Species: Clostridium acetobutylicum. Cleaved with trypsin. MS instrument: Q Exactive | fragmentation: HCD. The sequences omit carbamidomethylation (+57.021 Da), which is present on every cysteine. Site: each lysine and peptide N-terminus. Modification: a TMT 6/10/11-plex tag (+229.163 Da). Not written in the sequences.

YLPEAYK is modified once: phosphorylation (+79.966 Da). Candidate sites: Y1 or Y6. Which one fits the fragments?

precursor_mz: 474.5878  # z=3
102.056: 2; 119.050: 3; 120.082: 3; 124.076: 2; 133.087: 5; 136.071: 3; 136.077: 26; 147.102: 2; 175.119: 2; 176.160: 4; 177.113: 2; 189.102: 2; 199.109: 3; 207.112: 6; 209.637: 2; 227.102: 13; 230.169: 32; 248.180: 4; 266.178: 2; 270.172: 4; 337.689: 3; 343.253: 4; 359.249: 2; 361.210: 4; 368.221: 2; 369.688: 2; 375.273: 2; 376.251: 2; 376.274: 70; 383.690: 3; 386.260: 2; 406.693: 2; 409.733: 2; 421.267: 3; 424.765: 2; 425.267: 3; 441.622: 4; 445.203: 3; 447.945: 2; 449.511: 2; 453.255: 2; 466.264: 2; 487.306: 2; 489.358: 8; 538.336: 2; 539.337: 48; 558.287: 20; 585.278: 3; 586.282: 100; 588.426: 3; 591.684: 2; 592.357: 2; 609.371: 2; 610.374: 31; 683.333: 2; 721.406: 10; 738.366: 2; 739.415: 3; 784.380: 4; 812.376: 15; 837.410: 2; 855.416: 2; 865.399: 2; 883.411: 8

y2 at 539.337, b2 at 586.282 and y3 at 610.374: consistent with Y1, not with Y6. The site is Y1: Y[Phospho]LPEAYK.

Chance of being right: 98%
Fragment matches:
102.056: immonium E
136.077: immonium Y
199.109: int. PE-CO
227.102: int. PE
230.169: whole tag
270.172: y2^2
359.249: y1-NH3
361.210: y4-H2O^2
376.274: y1
409.733: y5-H2O^2
445.203: a1
539.337: y2
558.287: a2
586.282: b2
610.374: y3
683.333: b3
721.406: y4-H2O
739.415: y4
784.380: a4
812.376: b4
855.416: a5
865.399: b5-H2O
883.411: b5